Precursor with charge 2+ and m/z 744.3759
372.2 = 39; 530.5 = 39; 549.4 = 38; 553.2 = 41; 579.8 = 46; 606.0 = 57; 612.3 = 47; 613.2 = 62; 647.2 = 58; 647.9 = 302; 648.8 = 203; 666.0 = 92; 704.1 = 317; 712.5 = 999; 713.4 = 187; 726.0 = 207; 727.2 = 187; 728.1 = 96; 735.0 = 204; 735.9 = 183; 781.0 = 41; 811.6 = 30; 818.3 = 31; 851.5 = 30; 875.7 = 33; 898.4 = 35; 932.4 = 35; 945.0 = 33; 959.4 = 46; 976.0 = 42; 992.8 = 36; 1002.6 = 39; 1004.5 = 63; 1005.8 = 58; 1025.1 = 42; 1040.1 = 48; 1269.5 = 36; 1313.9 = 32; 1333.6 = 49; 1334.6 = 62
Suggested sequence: [Delta:H(2)C(2)]-KSEIEYYAM[Oxidation]LAK, outside chance, 35%
Fragment matches:
mz,ion
549.4,y5
712.5,y6
1004.5,y8
1333.6,y11
613.2,b5
735.0,prec-H2O^2
713.4,y6 isotope

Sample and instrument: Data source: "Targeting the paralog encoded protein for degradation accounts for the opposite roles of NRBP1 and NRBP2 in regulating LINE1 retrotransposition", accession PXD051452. The sample originates from Homo sapiens. CHAPS lysis, anti-NRBP1/2 or IgG immunoprecipitation on Protein G Dynabeads, 4–12% Bis-Tris gel, in-gel trypsin digestion; nanoLC C18 on LTQ Orbitrap XL (TOP5) or Orbitrap Elite (TOP25), data-dependent acquisition. Experimental condition: strain: MCF-7; material: cells; extract: immunoprecipitate, in-gel trypsin digest. Digest: trypsin. Fragment m/z values are accurate only to about 0.5.